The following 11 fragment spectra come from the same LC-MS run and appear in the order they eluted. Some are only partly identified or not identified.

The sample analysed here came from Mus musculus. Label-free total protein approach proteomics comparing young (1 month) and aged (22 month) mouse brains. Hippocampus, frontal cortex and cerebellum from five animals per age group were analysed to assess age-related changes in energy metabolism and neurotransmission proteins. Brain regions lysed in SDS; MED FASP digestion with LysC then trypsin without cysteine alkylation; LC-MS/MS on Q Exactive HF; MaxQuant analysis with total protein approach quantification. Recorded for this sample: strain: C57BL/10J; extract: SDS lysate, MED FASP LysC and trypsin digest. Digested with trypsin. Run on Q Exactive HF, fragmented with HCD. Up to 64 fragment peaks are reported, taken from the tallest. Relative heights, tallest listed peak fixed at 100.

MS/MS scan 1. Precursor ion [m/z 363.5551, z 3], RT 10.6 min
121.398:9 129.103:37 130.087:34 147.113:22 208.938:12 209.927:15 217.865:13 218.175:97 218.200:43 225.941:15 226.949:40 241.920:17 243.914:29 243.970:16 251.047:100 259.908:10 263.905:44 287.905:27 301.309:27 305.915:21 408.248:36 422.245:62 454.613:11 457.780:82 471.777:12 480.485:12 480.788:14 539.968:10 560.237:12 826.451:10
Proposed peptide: unassigned

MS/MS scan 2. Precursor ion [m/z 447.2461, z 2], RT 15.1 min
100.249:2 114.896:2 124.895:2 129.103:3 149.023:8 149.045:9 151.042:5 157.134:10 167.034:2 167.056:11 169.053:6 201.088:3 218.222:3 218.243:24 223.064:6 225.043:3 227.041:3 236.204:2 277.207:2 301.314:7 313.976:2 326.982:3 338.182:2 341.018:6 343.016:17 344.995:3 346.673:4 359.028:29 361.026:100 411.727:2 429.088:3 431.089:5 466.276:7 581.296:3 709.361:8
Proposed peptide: ALQDYRK
Assignment confidence: medium, 80%
Other possibilities: other (very low, 20%)
Peak assignments:
- y_1-H2O, 129.10
- a_2, 157.13
- y_5-NH3(2+), 346.67
- y_6(2+), 411.73
- y_3, 466.28
- y_4, 581.30
- y_5, 709.36

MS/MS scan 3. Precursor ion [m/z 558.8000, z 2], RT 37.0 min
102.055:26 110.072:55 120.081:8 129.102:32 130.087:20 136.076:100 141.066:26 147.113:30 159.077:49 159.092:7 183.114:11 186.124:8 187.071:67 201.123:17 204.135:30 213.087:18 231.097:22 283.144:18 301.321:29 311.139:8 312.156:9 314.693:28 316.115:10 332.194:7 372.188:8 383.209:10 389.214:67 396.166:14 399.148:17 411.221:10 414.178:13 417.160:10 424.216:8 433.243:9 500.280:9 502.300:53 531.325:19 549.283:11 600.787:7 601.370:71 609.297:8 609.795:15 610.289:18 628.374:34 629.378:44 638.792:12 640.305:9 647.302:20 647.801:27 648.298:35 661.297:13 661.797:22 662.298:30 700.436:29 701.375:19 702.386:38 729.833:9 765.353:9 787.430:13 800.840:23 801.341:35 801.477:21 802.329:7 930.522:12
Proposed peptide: no reliable match

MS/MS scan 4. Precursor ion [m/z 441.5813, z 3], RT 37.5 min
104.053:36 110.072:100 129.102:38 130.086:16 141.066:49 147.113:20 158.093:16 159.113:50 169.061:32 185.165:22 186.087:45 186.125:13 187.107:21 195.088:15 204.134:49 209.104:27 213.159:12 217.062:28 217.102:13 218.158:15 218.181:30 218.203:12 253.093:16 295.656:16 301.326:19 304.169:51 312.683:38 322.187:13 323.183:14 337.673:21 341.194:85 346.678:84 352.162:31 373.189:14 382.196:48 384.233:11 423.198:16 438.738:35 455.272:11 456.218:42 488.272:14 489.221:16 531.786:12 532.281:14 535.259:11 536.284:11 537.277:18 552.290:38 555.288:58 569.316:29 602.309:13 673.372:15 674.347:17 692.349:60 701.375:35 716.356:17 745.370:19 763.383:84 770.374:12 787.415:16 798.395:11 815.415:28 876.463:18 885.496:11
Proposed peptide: no peptide assigned
Part of the spectrum fits: ANIRNMSVIAHVDHGK (4+, m/z 441.24): y_1 147.11, b_2 186.09, y_2 204.13, y_3 341.19, b_4 455.27, y_4 456.22, y_5 555.29, b_5 569.32, y_6 692.35, y_7 763.38, y_8 876.46

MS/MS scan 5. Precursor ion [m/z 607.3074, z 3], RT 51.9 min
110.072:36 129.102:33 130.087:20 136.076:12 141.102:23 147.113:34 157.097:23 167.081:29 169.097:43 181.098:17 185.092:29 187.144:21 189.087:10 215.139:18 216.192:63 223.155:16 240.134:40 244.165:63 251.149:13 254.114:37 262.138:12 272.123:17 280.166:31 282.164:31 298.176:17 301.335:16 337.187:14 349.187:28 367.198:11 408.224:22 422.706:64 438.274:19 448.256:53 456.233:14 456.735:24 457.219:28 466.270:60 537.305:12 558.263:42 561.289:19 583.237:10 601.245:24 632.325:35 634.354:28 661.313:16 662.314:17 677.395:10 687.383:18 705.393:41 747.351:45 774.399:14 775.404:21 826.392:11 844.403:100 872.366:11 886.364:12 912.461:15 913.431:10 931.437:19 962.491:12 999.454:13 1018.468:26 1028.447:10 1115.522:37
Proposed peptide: no confident match

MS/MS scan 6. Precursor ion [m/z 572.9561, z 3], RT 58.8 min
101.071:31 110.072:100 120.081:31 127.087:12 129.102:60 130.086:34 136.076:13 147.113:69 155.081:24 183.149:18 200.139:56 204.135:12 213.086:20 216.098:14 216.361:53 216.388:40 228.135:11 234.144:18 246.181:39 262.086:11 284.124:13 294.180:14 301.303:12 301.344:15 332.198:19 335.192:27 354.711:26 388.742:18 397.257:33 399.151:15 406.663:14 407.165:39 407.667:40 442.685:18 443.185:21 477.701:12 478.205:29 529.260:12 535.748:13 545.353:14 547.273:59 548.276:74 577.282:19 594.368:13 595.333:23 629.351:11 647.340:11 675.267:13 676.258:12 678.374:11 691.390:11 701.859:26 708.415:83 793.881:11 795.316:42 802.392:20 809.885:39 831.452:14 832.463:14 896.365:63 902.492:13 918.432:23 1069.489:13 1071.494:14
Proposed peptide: IPRLNNLTCDESDVK
Assignment confidence: high, 98%
Modifications: none
Mass error: -2.8 ppm
Matched intensity: 31%
Taxon: Mus musculus
Peak assignments:
- y_1-H2O, 129.10
- y_1-NH3, 130.09
- y_1, 147.11
- a_2, 183.15
- y_2, 246.18
- b_6(2+), 354.71
- y_5, 577.28
- b_5, 594.37
- PRLNN internal, 595.33
- b_6-NH3, 691.39
- b_6, 708.42
- y_14-NH3(2+), 793.88
- y_7, 795.32
- y_14(2+), 802.39
- y_8, 896.37

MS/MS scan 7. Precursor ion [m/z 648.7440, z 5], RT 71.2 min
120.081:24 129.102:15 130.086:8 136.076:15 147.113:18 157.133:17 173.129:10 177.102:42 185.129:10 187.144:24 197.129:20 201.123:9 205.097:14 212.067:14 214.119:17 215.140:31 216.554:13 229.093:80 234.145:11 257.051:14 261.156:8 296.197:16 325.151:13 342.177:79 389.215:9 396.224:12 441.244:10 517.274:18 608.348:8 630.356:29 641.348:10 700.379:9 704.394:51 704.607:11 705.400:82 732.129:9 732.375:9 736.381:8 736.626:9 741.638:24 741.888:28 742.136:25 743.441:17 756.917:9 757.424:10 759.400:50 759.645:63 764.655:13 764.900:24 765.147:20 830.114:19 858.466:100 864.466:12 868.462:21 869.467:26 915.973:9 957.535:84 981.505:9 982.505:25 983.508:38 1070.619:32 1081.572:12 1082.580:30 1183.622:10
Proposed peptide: unassigned

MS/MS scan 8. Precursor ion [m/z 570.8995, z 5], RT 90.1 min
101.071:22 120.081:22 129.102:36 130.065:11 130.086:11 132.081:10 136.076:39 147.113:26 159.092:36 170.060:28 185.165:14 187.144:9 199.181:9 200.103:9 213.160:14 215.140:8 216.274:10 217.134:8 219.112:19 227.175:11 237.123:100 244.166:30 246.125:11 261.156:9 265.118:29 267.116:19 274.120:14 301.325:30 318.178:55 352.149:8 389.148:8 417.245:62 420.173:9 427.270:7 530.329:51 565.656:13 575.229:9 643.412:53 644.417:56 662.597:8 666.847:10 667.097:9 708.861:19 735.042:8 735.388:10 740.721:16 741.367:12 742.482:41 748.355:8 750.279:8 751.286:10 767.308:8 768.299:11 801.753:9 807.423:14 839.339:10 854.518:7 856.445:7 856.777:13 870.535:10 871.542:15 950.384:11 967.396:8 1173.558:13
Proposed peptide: no reliable match
Part of the spectrum fits: TYSWDNAQVILVGNK (3+, m/z 569.96): y_1 147.11, y_2 261.16, b_2 265.12, y_3 318.18, b_3 352.15, y_4 417.25, y_5 530.33, y_6 643.41, y_7 742.48, y_8 870.54

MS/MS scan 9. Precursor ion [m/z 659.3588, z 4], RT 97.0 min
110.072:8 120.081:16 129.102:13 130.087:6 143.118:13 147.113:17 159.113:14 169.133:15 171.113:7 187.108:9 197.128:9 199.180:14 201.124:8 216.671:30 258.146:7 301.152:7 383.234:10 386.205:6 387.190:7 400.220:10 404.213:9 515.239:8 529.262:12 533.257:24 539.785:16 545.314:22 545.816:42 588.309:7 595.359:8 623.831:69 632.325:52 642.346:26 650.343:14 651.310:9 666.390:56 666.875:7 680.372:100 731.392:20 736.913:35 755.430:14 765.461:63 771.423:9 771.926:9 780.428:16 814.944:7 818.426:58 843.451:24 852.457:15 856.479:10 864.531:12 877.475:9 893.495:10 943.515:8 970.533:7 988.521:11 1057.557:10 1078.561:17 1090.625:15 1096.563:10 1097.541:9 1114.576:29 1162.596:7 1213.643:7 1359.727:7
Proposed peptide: unidentified

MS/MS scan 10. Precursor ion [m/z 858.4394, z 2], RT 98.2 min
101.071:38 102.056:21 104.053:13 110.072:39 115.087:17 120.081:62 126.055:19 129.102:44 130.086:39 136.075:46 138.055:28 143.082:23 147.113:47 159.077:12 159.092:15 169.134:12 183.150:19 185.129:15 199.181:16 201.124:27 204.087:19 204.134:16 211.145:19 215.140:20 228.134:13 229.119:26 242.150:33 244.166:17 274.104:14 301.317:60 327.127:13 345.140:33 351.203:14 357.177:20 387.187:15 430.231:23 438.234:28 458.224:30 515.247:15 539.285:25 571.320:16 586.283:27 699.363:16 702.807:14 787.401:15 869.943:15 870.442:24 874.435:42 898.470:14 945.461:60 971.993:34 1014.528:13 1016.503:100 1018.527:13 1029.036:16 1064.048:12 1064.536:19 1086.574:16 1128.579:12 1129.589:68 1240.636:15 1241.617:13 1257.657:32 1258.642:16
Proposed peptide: QTDLLQEELKQENK
Assignment confidence: very low, 30%
Other possibilities: other (medium, 70%)
Peak assignments:
- a_1, 101.07
- Imm-E, 102.06
- y_1-H2O, 129.10
- y_1-NH3, 130.09
- y_1, 147.11
- b_3-H2O, 327.13
- b_3, 345.14
- a_4, 430.23
- b_4, 458.22
- b_6, 699.36
- y_10-H2O, 1240.64
- y_10-NH3, 1241.62

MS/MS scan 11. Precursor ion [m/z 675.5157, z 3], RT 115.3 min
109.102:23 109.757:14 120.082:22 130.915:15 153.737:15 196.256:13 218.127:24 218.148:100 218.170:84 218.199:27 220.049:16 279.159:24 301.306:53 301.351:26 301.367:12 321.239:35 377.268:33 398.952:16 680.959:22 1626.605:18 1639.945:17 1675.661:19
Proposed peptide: no peptide assigned